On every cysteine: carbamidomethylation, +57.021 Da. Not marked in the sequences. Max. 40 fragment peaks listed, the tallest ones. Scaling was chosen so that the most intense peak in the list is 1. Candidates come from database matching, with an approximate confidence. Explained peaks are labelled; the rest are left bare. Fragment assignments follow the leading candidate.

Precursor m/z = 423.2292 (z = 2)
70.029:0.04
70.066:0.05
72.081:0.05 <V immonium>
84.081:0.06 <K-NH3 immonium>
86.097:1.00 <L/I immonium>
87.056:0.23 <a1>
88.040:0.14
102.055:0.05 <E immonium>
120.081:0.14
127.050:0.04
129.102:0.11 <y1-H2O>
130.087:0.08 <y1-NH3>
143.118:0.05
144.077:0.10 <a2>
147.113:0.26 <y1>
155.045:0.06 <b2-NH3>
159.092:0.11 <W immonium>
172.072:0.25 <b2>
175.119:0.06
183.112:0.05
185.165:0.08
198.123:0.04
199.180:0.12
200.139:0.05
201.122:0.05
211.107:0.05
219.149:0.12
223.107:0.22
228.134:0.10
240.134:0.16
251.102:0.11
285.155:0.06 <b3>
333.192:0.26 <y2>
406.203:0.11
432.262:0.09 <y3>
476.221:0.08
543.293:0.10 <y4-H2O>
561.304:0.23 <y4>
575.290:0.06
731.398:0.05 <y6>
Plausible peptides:
1. NGIEVWK [99%]
PTMs: none
Formula: C39H60N10O11
Mass error: -0.5 ppm
Cleavages seen: 6 of 6
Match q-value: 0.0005
Observed mass: 844.444 Da
Stretches of unproven order: none

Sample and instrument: The sample was taken from Psylliodes chrysocephalus. Proteolysis was carried out with trypsin. The measurements used Q Exactive as the mass spectrometer and HCD for fragmentation.